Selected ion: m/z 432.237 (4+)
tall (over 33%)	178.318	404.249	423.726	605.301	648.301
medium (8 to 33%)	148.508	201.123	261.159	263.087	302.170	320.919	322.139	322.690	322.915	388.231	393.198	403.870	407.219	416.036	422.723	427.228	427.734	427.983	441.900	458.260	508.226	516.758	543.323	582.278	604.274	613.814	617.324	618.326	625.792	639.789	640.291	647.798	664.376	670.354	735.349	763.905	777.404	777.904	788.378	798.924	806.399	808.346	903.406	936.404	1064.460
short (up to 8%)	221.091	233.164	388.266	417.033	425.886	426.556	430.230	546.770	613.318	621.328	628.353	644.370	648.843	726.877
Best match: RTLNSSHEVNALSVAK (99%)
Theoretical neutral mass: 1724.9169 Da
Matched intensity: 30%
Cleavages seen: 8 of 15
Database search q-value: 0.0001
Neutral mass: 1724.919 Da
Stretches of unproven order: S5-H7, E8-A11, S13-A15
Annotated peaks:
605.30 → b11++
404.25 → y4
670.35 → c12++
798.92 → c15++
613.81 → c11++
427.98 → parent-NH3++++
427.73 → parent-H2O++++
777.90 → z15++ 13C
201.12 → y2-NH3
777.40 → z15++
388.23 → z4
403.87 → b11+++
407.22 → c7++
621.33 → y12++
726.88 → z14++
388.27 → c3
613.32 → z12++

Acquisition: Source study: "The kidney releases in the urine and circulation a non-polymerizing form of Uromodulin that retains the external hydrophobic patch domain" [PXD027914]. The enzyme used for digestion was trypsin. Fragmented using EThcD.